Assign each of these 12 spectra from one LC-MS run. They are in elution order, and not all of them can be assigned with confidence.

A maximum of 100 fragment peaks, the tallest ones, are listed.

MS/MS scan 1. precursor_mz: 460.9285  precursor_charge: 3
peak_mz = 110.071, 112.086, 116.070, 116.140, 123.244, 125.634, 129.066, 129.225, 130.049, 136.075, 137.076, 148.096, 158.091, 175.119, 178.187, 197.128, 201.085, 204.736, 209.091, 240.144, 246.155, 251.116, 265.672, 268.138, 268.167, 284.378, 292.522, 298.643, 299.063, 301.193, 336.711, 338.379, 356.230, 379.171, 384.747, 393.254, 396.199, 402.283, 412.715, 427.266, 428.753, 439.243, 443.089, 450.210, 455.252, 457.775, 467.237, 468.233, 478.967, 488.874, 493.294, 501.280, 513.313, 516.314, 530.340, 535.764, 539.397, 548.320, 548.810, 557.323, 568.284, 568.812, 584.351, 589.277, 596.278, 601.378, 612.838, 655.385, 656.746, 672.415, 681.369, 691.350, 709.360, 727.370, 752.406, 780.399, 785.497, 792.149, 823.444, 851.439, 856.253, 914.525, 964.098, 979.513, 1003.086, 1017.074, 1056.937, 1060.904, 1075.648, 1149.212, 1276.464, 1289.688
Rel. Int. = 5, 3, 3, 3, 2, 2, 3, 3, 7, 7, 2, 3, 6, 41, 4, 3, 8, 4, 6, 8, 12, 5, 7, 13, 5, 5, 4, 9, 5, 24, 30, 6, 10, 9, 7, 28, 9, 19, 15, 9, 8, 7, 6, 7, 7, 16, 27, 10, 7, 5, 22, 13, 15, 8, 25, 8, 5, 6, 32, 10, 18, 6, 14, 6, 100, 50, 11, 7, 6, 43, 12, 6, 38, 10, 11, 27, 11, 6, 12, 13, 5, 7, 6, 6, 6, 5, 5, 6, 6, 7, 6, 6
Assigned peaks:
596.278  b6
672.415  y5
175.119  y1
709.360  b7
336.711  y5 2+
393.254  y6 2+
402.283  y3
785.497  y6
384.747  y6-NH3 2+
455.252  precursor-NH3 3+
691.350  b7-H2O
158.091  y1-NH3
979.513  b9
112.086  R-NH3 immonium
Possible peptides: {"(pyro)-QVAAQDIRNKVR": "45%"}

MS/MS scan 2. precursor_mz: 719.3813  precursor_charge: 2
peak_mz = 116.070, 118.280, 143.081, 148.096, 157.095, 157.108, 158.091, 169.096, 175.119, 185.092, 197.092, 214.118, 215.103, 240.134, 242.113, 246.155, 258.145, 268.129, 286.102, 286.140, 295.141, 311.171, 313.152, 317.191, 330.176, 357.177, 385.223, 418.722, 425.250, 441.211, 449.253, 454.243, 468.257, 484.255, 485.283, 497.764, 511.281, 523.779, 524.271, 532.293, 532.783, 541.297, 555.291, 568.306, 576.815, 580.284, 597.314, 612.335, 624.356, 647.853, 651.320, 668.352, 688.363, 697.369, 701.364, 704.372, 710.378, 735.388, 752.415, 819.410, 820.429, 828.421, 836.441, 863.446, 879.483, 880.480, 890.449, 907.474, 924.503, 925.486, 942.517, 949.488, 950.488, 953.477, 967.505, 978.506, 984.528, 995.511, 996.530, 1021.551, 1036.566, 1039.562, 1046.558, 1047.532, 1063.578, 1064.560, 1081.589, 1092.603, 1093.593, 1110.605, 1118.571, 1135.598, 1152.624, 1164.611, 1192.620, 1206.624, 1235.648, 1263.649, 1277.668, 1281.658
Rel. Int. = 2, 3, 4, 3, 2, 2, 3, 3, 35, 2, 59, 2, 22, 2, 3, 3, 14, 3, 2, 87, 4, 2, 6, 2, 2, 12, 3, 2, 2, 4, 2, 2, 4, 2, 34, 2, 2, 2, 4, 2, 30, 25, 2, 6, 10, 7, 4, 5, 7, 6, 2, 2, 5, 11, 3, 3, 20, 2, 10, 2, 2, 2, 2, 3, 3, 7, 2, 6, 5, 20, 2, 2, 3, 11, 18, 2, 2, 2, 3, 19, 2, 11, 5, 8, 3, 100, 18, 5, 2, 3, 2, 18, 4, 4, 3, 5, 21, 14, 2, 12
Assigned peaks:
1064.560  y10-NH3
286.140  b3
197.092  b2-H2O
175.119  y1
485.283  y5
532.783  y10-NH3 2+
541.297  y10 2+
215.103  b2
1235.648  a13
925.486  a9
710.378  precursor-H2O 2+
967.505  y9-NH3
1135.598  y11-NH3
1081.589  y10
258.145  a3
1263.649  b13
357.177  b4
953.477  b9
752.415  y7-NH3
576.815  y11 2+
880.480  y8-NH3
624.356  y6-NH3
647.853  y13 2+
568.306  y11-NH3 2+
313.152  internal PSQ
1206.624  y12-NH3
612.335  y12 2+
295.141  internal PSQ-H2O
468.257  y5-NH3
597.314  internal PSQQR
441.211  internal PSQQ
143.081  internal AA
1152.624  y11
169.096  internal AP
268.129  b3-H2O
1063.578  y10-H2O
246.155  y2
158.091  y1-NH3
385.223  y7 2+
317.191  y3
185.092  internal PS
214.118  internal AAA
311.171  internal AAAP
532.293  y10-H2O 2+
1277.668  y13-NH3
157.108  y1-H2O
484.255  y9-NH3 2+
240.134  internal AAP
984.528  y9
449.253  y8 2+
116.070  a1
Possible peptides: {"(ac)-TAAAPSQQRPAAAR": "99%"}
Chemical formula: C59H100N22O20 | Calculated mass: 1436.7484 Da | Error: -0.3 ppm | Matched intensity: 79% | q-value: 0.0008

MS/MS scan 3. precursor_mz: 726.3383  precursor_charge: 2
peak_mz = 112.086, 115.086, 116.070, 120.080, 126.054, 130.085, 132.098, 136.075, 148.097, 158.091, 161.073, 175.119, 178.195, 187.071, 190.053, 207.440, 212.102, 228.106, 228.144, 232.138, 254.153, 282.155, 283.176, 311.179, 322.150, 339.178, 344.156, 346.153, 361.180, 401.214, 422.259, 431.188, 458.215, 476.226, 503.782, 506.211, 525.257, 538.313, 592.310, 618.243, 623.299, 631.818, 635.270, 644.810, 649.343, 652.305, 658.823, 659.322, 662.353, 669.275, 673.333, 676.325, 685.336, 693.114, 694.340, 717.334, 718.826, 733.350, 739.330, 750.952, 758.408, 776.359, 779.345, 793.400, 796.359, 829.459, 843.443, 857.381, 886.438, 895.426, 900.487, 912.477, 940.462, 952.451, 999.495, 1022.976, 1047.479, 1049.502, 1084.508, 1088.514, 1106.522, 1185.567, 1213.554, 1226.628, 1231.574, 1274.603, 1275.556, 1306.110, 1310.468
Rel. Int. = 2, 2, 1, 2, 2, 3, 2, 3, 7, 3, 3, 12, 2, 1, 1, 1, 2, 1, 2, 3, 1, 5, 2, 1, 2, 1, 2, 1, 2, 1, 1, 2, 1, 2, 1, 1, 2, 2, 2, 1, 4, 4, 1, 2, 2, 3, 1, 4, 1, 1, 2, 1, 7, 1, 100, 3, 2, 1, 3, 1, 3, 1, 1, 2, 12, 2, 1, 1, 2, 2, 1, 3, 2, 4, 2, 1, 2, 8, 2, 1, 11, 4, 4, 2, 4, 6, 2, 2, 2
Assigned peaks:
694.340  precursor-CH4SO 2+
796.359  y8
175.119  y1
1106.522  y12
1049.502  y11
282.155  b2-CH4SO
952.451  y10
631.818  y13 2+
623.299  y13-NH3 2+
1213.554  b13-CH4SO
158.091  y1-NH3
717.334  precursor-H2O 2+
652.305  y6
739.330  y7
120.080  F immonium
525.257  y11 2+
793.400  b9-CH4SO
431.188  y4-NH3
895.426  y9
344.156  y3-NH3
361.180  y3
212.102  internal GPG
649.343  b7-CH4SO
112.086  R-NH3 immonium
940.462  b10-CH4SO
190.053  b1
346.153  b2
1088.514  y12-H2O
857.381  b9
635.270  y6-NH3
339.178  b3-CH4SO
Possible peptides: {"(ac)-M(ox)RGPGVGSGFSGER": "99%"}
Chemical formula: C59H94N20O21S | Calculated mass: 1450.6623 Da | Error: -0.2 ppm | Matched intensity: 63% | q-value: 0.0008

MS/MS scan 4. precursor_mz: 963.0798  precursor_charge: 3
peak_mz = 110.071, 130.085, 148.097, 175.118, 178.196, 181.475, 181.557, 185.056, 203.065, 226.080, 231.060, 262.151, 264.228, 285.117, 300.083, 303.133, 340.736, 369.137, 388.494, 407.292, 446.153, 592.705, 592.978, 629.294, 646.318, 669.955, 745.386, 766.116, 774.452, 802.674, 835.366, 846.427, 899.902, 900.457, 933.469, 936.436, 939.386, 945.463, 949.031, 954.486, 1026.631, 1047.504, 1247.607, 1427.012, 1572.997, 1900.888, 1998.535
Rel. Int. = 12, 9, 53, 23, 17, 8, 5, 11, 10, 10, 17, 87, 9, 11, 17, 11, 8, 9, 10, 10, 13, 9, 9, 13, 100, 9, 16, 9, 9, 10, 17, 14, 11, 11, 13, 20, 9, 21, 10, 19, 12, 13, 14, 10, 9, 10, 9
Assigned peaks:
646.318  y6
262.151  y2
175.118  y1
300.083  b3-H2O
231.060  b2
745.386  y7
1247.607  y12
846.427  y8
629.294  y6-NH3
933.469  y9
1047.504  y10
446.153  b5
110.071  H immonium
303.133  internal NST
285.117  internal NST-H2O
203.065  a2
Possible peptides: {"DDSGAEDNVDTHQQQAENSTVPTADSR": "90%"}
Chemical formula: C112H175N37O53 | Calculated mass: 2886.2136 Da | Error: +1.4 ppm | Matched intensity: 50% | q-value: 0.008

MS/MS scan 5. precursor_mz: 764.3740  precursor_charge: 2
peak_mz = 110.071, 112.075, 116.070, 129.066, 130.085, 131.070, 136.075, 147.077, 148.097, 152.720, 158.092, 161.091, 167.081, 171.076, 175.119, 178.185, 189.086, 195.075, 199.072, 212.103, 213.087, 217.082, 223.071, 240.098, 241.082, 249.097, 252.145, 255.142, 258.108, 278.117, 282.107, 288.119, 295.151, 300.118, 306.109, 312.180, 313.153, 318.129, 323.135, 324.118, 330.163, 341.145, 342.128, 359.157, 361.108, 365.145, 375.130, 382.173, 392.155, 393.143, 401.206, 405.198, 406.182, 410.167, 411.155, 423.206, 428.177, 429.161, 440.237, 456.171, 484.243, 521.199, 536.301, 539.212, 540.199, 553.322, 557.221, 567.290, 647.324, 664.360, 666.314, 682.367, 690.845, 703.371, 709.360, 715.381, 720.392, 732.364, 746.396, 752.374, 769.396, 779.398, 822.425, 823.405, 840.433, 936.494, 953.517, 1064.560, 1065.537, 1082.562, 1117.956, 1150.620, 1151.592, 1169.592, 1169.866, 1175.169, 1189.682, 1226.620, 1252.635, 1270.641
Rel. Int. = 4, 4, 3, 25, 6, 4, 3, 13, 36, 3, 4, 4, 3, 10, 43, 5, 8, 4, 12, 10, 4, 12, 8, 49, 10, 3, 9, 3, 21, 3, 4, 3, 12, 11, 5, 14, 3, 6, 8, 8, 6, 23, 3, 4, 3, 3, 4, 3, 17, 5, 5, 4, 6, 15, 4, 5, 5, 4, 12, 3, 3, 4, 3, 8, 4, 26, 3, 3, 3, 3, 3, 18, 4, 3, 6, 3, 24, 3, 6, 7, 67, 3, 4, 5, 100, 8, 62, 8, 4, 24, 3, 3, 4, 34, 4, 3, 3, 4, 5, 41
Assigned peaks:
840.433  y7
769.396  y6
953.517  y8
240.098  b2-H2O
175.119  y1
1270.641  y11
1169.592  y10
553.322  y4
1082.562  y9
341.145  b3-H2O
258.108  b2
682.367  y5
312.180  y2
295.151  y2-NH3
440.237  y3
217.082  internal SE
199.072  internal SE-H2O
300.118  internal TSE-H2O
171.076  internal TS-H2O
241.082  b2-NH3
936.494  y8-NH3
189.086  internal TS
752.374  y6-NH3
318.129  internal TSE
401.206  internal SELA
823.405  y7-NH3
1252.635  y11-H2O
428.177  b4-H2O
423.206  y3-NH3
359.157  b3
161.091  internal TS-CO
822.425  y7-H2O
110.071  H immonium
158.092  y1-NH3
1151.592  y10-H2O
690.845  y12-H2O 2+
1065.537  y9-NH3
429.161  b4-NH3
288.119  internal ASE
557.221  b5-H2O
342.128  b3-NH3
Possible peptides: {"EQTSELASELQHR": "99%"}
Chemical formula: C62H102N20O25 | Calculated mass: 1526.7325 Da | Error: +0.6 ppm | Matched intensity: 66% | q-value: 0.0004

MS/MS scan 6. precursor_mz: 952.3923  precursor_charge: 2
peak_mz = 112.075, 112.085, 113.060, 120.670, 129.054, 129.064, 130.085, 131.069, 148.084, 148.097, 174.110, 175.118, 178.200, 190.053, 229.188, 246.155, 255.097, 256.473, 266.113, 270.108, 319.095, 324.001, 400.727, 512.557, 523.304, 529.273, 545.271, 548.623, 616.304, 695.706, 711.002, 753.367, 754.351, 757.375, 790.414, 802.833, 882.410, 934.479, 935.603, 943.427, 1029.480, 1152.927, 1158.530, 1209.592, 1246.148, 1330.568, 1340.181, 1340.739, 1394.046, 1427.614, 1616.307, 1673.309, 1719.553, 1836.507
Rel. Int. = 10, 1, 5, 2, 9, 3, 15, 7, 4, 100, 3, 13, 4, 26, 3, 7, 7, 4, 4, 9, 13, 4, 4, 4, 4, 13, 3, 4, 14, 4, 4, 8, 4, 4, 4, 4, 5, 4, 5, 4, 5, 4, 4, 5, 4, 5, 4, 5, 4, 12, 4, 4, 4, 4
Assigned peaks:
190.053  b1
616.304  y5
175.118  y1
529.273  y4
319.095  b2
1427.614  y12
270.108  internal PGD
753.367  y6
255.097  b2-CH4SO
1330.568  y11
882.410  y7
1029.480  y8
1158.530  y9
Possible peptides: {"(ac)-M(ox)EASPGDEFEHSPQER": "99%"}
Chemical formula: C78H114N22O32S | Calculated mass: 1902.7690 Da | Error: +0.5 ppm | Matched intensity: 33% | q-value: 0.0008

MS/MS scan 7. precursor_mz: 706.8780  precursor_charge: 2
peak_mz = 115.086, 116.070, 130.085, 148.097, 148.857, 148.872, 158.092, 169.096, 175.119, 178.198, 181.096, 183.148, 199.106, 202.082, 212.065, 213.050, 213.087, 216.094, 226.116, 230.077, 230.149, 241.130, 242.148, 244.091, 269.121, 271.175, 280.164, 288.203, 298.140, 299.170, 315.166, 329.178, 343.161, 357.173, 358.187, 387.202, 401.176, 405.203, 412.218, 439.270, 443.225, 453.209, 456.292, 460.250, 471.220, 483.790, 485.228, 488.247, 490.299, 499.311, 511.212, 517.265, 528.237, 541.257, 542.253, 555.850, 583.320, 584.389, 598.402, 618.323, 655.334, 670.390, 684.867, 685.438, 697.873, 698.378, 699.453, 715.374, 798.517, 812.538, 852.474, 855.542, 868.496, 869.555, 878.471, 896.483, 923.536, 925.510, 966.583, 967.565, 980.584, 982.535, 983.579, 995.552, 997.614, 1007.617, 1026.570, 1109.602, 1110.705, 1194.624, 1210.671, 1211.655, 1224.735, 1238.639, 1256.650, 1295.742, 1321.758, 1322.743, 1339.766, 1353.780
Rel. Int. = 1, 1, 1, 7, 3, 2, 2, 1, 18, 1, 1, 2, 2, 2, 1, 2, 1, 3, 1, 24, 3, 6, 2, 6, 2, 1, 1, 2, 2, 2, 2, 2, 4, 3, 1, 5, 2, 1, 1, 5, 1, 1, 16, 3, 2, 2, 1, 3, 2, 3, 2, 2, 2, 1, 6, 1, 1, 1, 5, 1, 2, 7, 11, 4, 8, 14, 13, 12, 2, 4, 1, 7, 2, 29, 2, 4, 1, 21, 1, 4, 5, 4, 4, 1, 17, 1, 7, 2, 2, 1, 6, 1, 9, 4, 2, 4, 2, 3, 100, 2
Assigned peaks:
925.510  y8
175.119  y1
698.378  b6
715.374  y6
697.873  precursor-H2O 2+
670.390  a6
1026.570  y9
387.202  b3
343.161  internal VNE
967.565  a9
896.483  b8
1238.639  b11
488.247  b4
460.250  a4
471.220  b4-NH3
401.176  y3-NH3
878.471  b8-H2O
158.092  y1-NH3
315.166  internal TVN
1109.602  b10
517.265  y4
995.552  b9
583.320  y10-NH3 2+
618.323  y5
213.087  b2-H2O
358.187  y6 2+
412.218  internal PTVN
Possible peptides: {"(ac)-STRTPLPTVNER": "99%"}
Chemical formula: C59H101N19O21 | Calculated mass: 1411.7419 Da | Error: -0.3 ppm | Matched intensity: 26% | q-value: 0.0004

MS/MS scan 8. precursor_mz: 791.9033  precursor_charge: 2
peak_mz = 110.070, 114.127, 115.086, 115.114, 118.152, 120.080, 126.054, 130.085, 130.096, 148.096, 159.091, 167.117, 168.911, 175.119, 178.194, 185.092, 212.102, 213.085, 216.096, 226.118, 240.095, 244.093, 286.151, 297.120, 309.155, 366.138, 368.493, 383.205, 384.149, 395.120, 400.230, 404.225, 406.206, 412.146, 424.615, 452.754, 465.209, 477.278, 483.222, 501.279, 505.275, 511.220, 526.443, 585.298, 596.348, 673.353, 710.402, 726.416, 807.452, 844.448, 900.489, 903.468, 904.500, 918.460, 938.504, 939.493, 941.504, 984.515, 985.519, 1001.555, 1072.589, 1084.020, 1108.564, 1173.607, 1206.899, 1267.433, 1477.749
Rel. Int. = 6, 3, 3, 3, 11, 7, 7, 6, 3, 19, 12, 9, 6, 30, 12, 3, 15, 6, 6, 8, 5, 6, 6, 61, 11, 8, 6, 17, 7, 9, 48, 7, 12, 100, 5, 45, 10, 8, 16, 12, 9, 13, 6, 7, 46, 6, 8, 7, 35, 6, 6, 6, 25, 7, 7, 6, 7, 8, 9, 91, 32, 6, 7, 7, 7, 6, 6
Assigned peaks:
412.146  b4
1001.555  y9
297.120  b3
400.230  y3
596.348  y5
452.754  y8 2+
807.452  y7
1072.589  y10
175.119  y1
904.500  y8
383.205  y3-NH3
483.222  a5
212.102  internal PN
511.220  b5
501.279  y9 2+
406.206  internal PPPN
309.155  internal PPN
395.120  b4-NH3
505.275  internal PPNPV
985.519  y9-NH3 iso1
226.118  internal PQ
710.402  y6
984.515  y9-NH3
384.149  a4
404.225  y7 2+
244.093  internal QD
286.151  y2-NH3
216.096  internal QD-CO
Possible peptides: {"(pyro)-QGQDVAPPPNPVPQR": "99%"}
Chemical formula: C69H107N21O22 | Calculated mass: 1581.7900 Da | Error: +1.3 ppm | Matched intensity: 72% | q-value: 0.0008

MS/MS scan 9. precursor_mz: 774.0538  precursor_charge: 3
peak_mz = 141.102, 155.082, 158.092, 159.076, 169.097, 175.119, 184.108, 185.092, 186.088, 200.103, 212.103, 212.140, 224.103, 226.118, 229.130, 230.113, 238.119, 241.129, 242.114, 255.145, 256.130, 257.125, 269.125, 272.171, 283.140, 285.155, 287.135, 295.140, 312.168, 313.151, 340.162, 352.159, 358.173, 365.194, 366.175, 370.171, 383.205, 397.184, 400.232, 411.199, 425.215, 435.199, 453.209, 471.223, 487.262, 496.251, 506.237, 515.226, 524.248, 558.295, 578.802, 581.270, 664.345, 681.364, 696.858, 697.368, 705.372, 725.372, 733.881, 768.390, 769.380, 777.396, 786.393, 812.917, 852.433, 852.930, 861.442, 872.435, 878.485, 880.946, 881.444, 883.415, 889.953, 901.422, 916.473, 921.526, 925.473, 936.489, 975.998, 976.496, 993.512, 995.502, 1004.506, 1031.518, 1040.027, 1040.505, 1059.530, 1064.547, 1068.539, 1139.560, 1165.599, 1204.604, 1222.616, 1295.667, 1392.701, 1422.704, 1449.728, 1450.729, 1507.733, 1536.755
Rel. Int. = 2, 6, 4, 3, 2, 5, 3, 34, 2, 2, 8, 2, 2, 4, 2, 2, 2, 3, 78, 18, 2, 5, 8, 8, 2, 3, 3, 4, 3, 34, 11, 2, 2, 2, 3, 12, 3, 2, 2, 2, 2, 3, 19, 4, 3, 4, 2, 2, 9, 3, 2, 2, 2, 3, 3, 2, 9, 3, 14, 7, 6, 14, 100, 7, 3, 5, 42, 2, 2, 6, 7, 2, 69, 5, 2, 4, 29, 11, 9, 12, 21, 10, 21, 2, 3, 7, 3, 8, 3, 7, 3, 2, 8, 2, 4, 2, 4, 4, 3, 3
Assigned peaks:
786.393  y7
242.114  b3
889.953  y18 2+
861.442  y17 2+
185.092  b2
313.151  b4
925.473  y19 2+
1004.506  y21 2+
453.209  b6-H2O
255.145  y2-NH3
733.881  y14 2+
777.396  y15 2+
370.171  b5
976.496  y20 2+ iso1
995.502  y21-H2O 2+
524.248  b7-H2O
975.998  y20 2+
705.372  y13 2+
269.125  internal ASQ-H2O
212.103  internal GPG
272.171  y2
812.917  y16 2+
1040.505  y9-NH3
1139.560  y10-NH3
881.444  y18-NH3 2+
155.082  internal GP
880.946  y18-H2O 2+
901.422  y8
175.119  y1
852.930  y17-NH3 2+
257.125  internal AGAG
226.118  internal QP
1450.729  y14-NH3 iso1
1392.701  y13-NH3
1449.728  y14-NH3
295.140  b4-H2O
471.223  b6
158.092  y1-NH3
383.205  y3-NH3
287.135  internal ASQ
852.433  y17-H2O 2+
1536.755  y15-NH3
696.858  y13-NH3 2+
1059.530  y23-H2O 2+
159.076  internal GT
558.295  y5
285.155  a4
1040.027  y22 2+
1068.539  y23 2+
487.262  y4
725.372  y14-NH3 2+
169.097  internal PA
352.159  b5-H2O
515.226  internal PMASQ
581.270  b8-H2O
1031.518  y22-NH3 2+
141.102  internal PA-CO
578.802  y10 2+
186.088  internal GAG
200.103  internal AGA
256.130  internal PAS
238.119  internal PAS-H2O
400.232  y3
916.473  y19-H2O 2+
883.415  y8-H2O
224.103  b3-H2O
230.113  internal AGT
Possible peptides: {"(ac)-AAGAGTAGPASGPGVVRDPMASQPR": "99%"}
Chemical formula: C96H158N32O33S | Calculated mass: 2319.1390 Da | Error: +0.3 ppm | Matched intensity: 84% | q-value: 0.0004

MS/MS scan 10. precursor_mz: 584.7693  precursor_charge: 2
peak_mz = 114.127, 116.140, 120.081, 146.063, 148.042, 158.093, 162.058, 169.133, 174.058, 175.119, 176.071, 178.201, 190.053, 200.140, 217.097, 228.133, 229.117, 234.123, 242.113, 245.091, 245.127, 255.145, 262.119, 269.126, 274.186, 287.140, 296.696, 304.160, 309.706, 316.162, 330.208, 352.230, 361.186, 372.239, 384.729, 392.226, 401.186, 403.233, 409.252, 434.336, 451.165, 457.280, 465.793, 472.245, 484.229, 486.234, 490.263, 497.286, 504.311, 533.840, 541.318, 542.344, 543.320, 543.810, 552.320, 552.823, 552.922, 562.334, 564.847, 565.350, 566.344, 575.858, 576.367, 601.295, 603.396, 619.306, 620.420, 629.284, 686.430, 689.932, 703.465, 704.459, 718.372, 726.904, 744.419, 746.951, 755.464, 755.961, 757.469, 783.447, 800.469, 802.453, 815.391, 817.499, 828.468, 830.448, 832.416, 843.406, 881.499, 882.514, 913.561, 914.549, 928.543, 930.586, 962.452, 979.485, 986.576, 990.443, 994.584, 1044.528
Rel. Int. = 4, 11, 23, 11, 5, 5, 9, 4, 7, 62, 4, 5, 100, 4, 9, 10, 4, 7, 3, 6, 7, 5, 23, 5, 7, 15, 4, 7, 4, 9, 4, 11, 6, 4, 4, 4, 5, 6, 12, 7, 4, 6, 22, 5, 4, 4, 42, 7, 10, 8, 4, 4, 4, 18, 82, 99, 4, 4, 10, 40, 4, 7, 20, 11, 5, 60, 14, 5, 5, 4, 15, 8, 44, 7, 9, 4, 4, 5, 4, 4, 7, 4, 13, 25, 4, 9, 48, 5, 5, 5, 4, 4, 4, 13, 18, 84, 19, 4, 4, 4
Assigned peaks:
190.053  b1
979.485  y8
175.119  y1
619.306  y5
832.416  y7
718.372  y6
490.263  y4
262.119  internal FN
120.081  F immonium
962.452  y8-NH3
815.391  y7-NH3
601.295  y5-H2O
162.058  a1
234.123  internal FN-CO
304.160  y2
403.233  y3
361.186  internal FNV
158.093  y1-NH3
229.117  internal VE
451.165  b3
486.234  b4-CH4SO
Possible peptides: {"(ac)-M(ox)FNVESVER": "99%"}
Chemical formula: C49H77N13O18S | Calculated mass: 1167.5230 Da | Error: +0.9 ppm | Matched intensity: 43% | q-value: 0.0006

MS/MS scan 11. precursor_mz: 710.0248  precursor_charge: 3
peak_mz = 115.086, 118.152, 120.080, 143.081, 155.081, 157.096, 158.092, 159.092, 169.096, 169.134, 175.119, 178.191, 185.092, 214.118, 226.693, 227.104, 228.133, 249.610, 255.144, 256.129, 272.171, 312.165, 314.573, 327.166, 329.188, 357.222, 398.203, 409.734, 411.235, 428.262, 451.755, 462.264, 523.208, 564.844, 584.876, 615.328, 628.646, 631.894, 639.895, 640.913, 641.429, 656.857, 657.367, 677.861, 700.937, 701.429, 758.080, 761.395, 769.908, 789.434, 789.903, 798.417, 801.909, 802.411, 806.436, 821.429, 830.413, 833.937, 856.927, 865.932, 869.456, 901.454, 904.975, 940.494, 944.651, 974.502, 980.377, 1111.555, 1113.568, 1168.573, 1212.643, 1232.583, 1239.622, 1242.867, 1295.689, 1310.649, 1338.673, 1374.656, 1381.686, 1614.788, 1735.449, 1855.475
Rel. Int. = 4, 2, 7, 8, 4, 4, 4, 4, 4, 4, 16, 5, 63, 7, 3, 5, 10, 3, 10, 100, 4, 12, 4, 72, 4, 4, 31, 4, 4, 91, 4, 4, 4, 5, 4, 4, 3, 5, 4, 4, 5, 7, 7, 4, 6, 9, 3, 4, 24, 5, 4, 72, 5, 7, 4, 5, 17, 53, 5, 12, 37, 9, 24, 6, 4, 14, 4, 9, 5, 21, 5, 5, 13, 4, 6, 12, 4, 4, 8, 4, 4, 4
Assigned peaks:
256.129  b3
428.262  y4
327.166  b4
798.417  y15-CH4SO 2+
185.092  b2
833.937  y16-CH4SO 2+
869.456  y17-CH4SO 2+
398.203  b5
769.908  y14-CH4SO 2+
830.413  y15 2+
175.119  y1
974.502  y9
865.932  y16 2+
312.165  y3-NH3
228.133  a3
255.144  y2-NH3
901.454  y17 2+
143.081  internal AA
120.080  F immonium
214.118  internal AAA
802.411  y14 2+ iso1
1113.568  y10-NH3
801.909  y14 2+
1212.643  y11-NH3
856.927  y16-H2O 2+
789.434  y7
227.104  internal PE
158.092  y1-NH3
272.171  y2
155.081  internal GP
411.235  y4-NH3
329.188  y3
115.086  internal AA-CO
157.096  a2
Possible peptides: {"(ac)-AAAAAAGPEM(ox)VRGQVFDVGPR": "98%"}
Chemical formula: C91H146N28O29S | Calculated mass: 2127.0531 Da | Error: -0.3 ppm | Matched intensity: 73% | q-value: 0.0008

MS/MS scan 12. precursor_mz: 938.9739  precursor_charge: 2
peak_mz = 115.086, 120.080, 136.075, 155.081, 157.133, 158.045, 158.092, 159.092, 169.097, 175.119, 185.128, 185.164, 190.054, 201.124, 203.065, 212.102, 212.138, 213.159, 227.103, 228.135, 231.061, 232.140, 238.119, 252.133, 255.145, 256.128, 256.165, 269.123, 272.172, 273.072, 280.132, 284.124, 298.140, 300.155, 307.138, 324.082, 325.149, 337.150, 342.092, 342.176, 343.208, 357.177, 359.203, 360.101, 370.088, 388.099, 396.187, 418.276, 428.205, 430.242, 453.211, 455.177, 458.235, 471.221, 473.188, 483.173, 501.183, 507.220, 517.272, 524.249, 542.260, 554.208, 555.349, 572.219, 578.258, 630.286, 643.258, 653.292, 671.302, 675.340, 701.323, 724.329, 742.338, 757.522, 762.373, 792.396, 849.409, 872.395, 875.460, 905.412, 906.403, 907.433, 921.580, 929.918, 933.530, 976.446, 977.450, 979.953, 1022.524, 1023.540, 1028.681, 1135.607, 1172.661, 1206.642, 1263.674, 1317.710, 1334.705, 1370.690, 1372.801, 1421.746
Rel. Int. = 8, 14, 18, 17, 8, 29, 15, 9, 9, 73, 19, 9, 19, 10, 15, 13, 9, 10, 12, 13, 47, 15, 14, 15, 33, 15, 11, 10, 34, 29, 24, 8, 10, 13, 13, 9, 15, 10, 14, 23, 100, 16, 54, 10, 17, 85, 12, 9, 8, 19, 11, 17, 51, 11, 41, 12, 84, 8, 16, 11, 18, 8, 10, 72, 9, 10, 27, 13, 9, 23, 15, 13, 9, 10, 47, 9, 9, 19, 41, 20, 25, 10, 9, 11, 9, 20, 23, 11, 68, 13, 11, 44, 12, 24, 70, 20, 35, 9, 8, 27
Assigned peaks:
175.119  y1
1263.674  y13
1022.524  y10
359.203  y3
762.373  y8
1135.607  y11
875.460  y9
1334.705  y14
1421.746  y15
280.132  b3-H2O
1206.642  y12
342.176  y3-NH3
675.340  y7
430.242  y4
357.177  internal TPGT
517.272  y5
158.092  y1-NH3
256.128  internal TPG
120.080  F immonium
238.119  internal TPG-H2O
653.292  b8-H2O
724.329  b9-H2O
471.221  internal PGTSAG
298.140  b3
337.150  b4-H2O
742.338  b9
671.302  b8
Possible peptides: {"(ac)-GTPGTSAGALFLSSASAPSR": "99%"}
Chemical formula: C80H129N23O29 | Calculated mass: 1875.9327 Da | Error: +0.3 ppm | Matched intensity: 35% | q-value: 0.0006

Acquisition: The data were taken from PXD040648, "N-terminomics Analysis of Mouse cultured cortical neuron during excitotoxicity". The sample was prepared from Mus musculus. The study asks which neuronal proteins are proteolytically processed during glutamate-induced excitotoxicity, using N-terminomics (TAILS) on cultured mouse cortical neurons. Untreated neurons and neurons treated with 100 µM glutamate, with or without 20 µM calpeptin, for 30 or 240 min were differentially dimethyl-labelled and combined 1:1, in three biological replicates. These runs appear to be fractions of a calpeptin plus glutamate, 240 min, replicate 3 mix. RIPA lysates, acetone precipitation, reduction/alkylation, light/heavy formaldehyde dimethylation, 1:1 mixing, trypsin digestion, polyglycerol-aldehyde negative selection of N-terminal peptides (TAILS), SDB-RPS desalting, fractionation, LC-MS/MS on LTQ-Orbitrap. Sample details: strain: C57BL/6; material: primary cortical neurons (embryonic, 7 days in vitro); medium: neurobasal medium with B27; extract: N-terminal peptide enrichment (TAILS); fraction: fraction 1. The sample was digested using trypsin. The spectra come from LTQ Orbitrap, and fragmentation was by HCD.